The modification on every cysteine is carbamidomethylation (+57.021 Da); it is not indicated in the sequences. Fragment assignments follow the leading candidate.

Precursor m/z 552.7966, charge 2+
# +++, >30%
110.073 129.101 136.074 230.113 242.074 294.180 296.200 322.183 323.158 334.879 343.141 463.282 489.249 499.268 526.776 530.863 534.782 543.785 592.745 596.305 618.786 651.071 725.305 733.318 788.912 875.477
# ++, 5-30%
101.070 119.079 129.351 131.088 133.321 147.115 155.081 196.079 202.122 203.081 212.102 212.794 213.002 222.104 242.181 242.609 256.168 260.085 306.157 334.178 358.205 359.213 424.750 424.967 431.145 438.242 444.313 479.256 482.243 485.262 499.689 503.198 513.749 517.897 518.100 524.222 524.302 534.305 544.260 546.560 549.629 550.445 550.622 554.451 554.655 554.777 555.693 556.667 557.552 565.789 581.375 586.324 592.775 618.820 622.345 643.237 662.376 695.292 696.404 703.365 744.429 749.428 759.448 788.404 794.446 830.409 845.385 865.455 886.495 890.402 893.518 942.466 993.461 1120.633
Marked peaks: {"101.070": "Q immonium", "110.073": "H immonium", "129.101": "y1-H2O", "136.074": "Y immonium", "147.115": "y1", "202.122": "a2", "212.102": "b2-H2O", "230.113": "b2", "343.141": "b3-H2O", "438.242": "y7++", "444.313": "y4", "524.222": "b4", "543.785": "parent-H2O++", "581.375": "y5", "744.429": "y6", "845.385": "b7", "875.477": "y7"}
Interpretation: TQMYHALLK
Probability correct: 99%
Theoretical neutral mass: 1103.5798 Da
Error: -1.0 ppm
Intensity explained: 24%
Bonds covered: 6 of 8
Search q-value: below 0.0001
Protein match: Aldehyde oxidase (AOX1, Q06278)
Observed mass: 1103.579 Da
Order not shown by the fragments: T1-Q2, A6-L7

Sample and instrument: Sample origin: Homo sapiens. Experimental condition: strain: HepaRG; material: differentiated HepaRG cells. The enzyme used for digestion was trypsin. The mass spectrometer was 6550 iFunnel Q-TOF LC/MS.